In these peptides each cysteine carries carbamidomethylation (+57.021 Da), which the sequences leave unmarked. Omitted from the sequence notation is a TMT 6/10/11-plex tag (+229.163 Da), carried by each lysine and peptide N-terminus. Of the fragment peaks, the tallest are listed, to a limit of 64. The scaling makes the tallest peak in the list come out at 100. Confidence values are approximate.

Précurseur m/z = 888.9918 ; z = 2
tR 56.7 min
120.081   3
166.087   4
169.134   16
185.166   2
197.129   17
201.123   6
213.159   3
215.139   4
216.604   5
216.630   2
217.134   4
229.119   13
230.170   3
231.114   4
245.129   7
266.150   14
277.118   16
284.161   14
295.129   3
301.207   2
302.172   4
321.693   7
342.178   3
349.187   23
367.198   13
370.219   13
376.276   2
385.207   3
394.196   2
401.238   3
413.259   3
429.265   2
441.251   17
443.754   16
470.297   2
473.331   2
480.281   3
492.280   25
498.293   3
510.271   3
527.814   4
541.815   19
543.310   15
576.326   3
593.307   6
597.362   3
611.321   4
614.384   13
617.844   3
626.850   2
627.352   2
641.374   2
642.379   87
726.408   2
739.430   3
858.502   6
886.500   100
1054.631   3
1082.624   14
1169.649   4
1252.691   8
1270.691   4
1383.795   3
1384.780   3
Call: AQNVPFPVSTLVEF
Reliability: 99%
Molecular formula: C81[13C]4H130N17[15N]O23; Precursor mass error: +1.7 ppm; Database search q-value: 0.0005; Source protein: Alpha-2-HS-glycoprotein (Ahsg, P24090); Measured neutral mass: 1775.969 Da; Termini: one end was not made by the enzyme
Peak annotations: {"120.081": "immonium F", "166.087": "y1", "169.134": "internal-VP-CO", "185.166": "internal-LV-CO", "197.129": "internal-VP", "201.123": "internal-VE-CO", "213.159": "internal-LV", "215.139": "internal-TL", "217.134": "internal-PF-CO", "229.119": "internal-VE", "230.170": "intact tag", "245.129": "internal-PF", "266.150": "internal-PVS-H2O", "277.118": "y2-H2O", "284.161": "internal-PVS", "295.129": "y2", "301.207": "b1", "302.172": "internal-STL", "342.178": "internal-QNV", "385.207": "internal-PVST", "394.196": "y3", "401.238": "internal-VSTL", "429.265": "b2", "441.251": "internal-VPFP", "498.293": "internal-PVSTL", "543.310": "b3", "597.362": "internal-PVSTLV", "614.384": "a4", "642.379": "b4", "739.430": "b5", "858.502": "a6", "886.500": "b6", "1054.631": "a8", "1082.624": "b8", "1169.649": "b9", "1252.691": "b10-H2O", "1270.691": "b10", "1383.795": "b11"}

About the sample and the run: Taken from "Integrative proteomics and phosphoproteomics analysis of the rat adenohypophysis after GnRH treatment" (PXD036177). Biological source: Rattus norvegicus. The peptides come from proteins digested with trypsin. Note that the data were acquired on Q Exactive HF with HCD fragmentation.